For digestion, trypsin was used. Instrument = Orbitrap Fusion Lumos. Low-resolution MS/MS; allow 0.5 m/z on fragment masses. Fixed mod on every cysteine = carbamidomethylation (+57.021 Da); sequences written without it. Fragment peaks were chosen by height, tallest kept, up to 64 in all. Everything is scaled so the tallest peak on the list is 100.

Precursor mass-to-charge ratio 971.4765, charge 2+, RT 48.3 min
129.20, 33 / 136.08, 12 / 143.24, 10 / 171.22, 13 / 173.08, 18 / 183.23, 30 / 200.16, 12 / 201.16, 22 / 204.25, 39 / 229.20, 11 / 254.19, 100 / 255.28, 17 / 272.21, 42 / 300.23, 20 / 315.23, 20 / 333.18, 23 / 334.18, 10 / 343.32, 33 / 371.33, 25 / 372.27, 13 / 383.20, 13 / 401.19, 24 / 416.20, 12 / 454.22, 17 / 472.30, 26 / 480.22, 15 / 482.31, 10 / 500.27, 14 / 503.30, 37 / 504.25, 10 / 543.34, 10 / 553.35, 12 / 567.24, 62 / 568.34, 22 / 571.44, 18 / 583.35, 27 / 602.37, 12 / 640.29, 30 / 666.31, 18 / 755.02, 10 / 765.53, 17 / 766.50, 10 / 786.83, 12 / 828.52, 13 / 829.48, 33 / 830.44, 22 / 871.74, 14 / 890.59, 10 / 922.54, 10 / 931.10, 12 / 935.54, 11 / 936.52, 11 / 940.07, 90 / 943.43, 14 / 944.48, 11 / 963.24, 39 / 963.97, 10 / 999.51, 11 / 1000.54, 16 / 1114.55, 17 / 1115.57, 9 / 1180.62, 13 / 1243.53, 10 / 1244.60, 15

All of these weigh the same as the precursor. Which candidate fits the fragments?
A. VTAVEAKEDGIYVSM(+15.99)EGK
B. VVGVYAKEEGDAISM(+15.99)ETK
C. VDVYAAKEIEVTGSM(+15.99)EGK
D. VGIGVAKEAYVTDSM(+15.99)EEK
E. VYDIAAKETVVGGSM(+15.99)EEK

A.

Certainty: 0.99
Ion assignments:
  129.20 y(1)-H2O
  136.08 immonium Y
  173.08 a(2)
  183.23 b(2)-H2O
  201.16 b(2)
  204.25 y(2)
  254.19 b(3)-H2O
  272.21 b(3)
  315.23 y(3)-H2O
  333.18 y(3)
  343.32 a(4)
  371.33 b(4)
  472.30 a(5) or b(9)^2
  480.22 y(4)
  482.31 b(5)-H2O
  500.27 b(5)
  543.34 a(6)
  553.35 b(6)-H2O
  567.24 y(5)
  568.34 y(5) iso1
  571.44 b(6)
  666.31 y(6)
  828.52 b(8)
  829.48 y(7)
  830.44 y(7) iso1
  871.74 y(16)^2
  943.43 b(9)
  999.51 y(9)
  1000.54 b(10)
  1114.55 y(10)
  1115.57 y(10) iso1
  1243.53 y(11)